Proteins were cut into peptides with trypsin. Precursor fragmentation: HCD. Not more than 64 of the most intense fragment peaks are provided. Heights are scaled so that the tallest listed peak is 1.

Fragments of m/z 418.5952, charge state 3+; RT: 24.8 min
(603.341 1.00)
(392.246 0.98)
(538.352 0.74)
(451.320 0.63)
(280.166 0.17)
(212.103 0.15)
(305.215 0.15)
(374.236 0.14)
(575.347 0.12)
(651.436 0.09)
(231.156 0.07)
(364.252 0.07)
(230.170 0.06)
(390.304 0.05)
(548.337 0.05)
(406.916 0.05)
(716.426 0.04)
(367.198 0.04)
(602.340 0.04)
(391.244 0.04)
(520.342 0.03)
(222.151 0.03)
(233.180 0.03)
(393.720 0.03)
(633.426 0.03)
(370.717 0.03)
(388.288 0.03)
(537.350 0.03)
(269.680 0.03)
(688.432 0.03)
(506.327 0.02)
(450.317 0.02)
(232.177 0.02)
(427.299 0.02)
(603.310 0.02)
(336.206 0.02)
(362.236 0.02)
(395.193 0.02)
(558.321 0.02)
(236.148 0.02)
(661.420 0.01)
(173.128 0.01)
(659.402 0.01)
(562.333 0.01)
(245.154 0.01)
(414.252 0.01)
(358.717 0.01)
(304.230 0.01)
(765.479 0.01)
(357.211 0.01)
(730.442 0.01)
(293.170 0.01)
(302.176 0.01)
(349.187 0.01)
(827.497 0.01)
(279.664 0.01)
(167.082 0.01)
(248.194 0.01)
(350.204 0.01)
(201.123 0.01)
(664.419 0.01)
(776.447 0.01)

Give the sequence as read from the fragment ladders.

The neutral mass is 1252.764 Da for the 3+ precursor at m/z 418.5952.

y ladder as read from the C-terminus, with water plus a proton (19.018) as the base:
y1 451.320: +432.302 = K(+304.21)
y2 538.352: +87.032 = S
y3 651.436: +113.084 = L/I
y 765.479: +114.043 = tentatively N, or G + G
MH+ - last y ion: 488.29 = a gap that fits P + S, after taking off the terminal +304.21 (order open)

b series read N-terminus first; origin at a proton (1.007):
b1 392.246: +391.239 = S with the terminal +304.21
b 603.341: +211.095 = a gap that fits N + P (order open)
b 716.426: +113.085 = L/I
Last b ion to MH+ minus water: 519.33 = a gap that fits K(+304.21) + S (order open)

Joining the ladders at b 392.246 and y 765.479: 97.05 = P

That gives [+304.2071]-SP[114.043 Da]LSK[+304.2071]; these steps do not settle the rest. Read L as L or I.

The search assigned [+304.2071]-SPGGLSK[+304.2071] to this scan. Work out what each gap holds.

GG accounts for the 114.043 gap (calc. 114.043).
Calculated mass 1252.764 Da; observed 1252.764 Da.

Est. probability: 98%
Marked peaks:
- internal LS-CO, 173.128
- internal LS, 201.123
- internal PGG, 212.103
- y2++, 269.680
- cleaved tag, 305.215
- a1, 364.252
- y5-H2O++, 374.236
- b1, 392.246
- y1, 451.320
- y2-H2O, 520.342
- y2, 538.352
- a4, 575.347
- b4, 603.341
- y3-H2O, 633.426
- y3, 651.436
- a5, 688.432
- b5, 716.426
- y5, 765.479